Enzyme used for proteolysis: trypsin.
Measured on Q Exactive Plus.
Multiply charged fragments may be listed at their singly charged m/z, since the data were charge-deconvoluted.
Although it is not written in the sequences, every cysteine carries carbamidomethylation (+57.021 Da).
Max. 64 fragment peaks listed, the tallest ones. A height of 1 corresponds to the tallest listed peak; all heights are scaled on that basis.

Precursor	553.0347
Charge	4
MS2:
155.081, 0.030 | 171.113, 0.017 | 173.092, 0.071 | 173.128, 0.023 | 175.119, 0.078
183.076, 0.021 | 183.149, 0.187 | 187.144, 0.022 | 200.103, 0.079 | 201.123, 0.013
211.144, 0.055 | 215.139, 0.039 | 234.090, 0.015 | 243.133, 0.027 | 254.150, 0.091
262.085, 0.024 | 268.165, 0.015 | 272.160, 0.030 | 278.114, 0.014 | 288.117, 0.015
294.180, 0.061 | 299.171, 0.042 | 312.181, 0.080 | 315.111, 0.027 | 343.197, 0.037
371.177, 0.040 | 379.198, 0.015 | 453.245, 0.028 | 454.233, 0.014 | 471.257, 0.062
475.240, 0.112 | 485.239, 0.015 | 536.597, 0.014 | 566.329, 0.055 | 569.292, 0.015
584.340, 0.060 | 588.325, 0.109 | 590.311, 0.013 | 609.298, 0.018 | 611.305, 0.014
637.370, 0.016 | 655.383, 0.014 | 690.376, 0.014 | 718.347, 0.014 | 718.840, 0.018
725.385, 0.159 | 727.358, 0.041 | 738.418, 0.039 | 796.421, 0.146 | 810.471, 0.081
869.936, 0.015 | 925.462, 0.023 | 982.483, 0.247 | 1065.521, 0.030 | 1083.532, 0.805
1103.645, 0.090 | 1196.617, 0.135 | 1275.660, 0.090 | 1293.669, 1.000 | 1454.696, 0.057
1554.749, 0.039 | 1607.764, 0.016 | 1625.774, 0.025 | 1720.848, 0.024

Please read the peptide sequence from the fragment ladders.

At charge 4+, a precursor m/z of 553.0347 gives a neutral mass of 2208.110 Da.

The y series goes from the C-terminus, and its starting value is water plus a proton (19.018):
y1 175.119: +156.101 = R
y2 312.181: +137.062 = H
y3 475.240: +163.059 = Y
y4 588.325: +113.085 = L/I
y5 725.385: +137.060 = H
y6 796.421: +71.036 = A
y7 925.462: +129.041 = E
y8 982.483: +57.021 = G
y9 1083.532: +101.049 = T
y10 1196.617: +113.085 = L/I
y11 1293.669: +97.052 = P
y13 1554.749: +261.080 = a gap that could be C(+57.02) + T, or M(+15.99) + N
y14 1625.774: +71.025 = A
From: last y ion; to: whole peptide (MH+); difference: 583.34 = a gap of unknown composition

b series, read from the N-terminus, starting from a proton (1.007):
b2 173.092: +172.085 = a gap that could be A + T
b3 272.160: +99.068 = V
b4 343.197: +71.037 = A
b5 471.257: +128.060 = Q
b6 584.340: +113.083 = L/I
b7 655.383: +71.043 = A

Together the steps give [172.085 Da]VAQLA[261.080 Da]PLTGEAHLYHR, with each open stretch written as its mass. L = Leu or Ile.

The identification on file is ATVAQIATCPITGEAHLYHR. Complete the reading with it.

172.085: AT, 172.085 by calculation
261.080: TC[Carbamidomethyl], 261.078 by calculation
Its calculated mass is 2208.111 Da, and the precursor gives 2208.110.

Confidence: confident
Labelled peaks: 175.12 [y1], 312.18 [y2], 475.24 [y3], 588.33 [y4], 725.39 [y5], 796.42 [y6], 925.46 [y7], 982.48 [y8], 1083.53 [y9], 1196.62 [y10], 1293.67 [y11], 727.36 [y12^2], 485.24 [y12^3], 1554.75 [y13], 1625.77 [y14], 869.94 [y15^2], 173.09 [b2], 272.16 [b3], 343.20 [b4], 471.26 [b5], 584.34 [b6], 655.38 [b7], 1065.52 [y9-18], 1275.66 [y11-18], 718.35 [y12-18^2], 718.84 [y12-17^2], 1607.76 [y14-18], 1720.85 [y15-18], 155.08 [b2-18], 254.15 [b3-18], 453.25 [b5-18], 454.23 [b5-17], 566.33 [b6-18], 637.37 [b7-18], 738.42 [b8-18], 171.11 [int VA], 173.13 [int TV-28], 183.15 [int PI-28], 187.14 [int IT-28], 200.10 [int AQ], 201.12 [int TV], 211.14 [int PI], 215.14 [int IT], 234.09 [int TC-28], 262.09 [int TC], 288.12 [int TGE], 299.17 [int VAQ], 371.18 [int CPI], 569.29 [int PITGEA]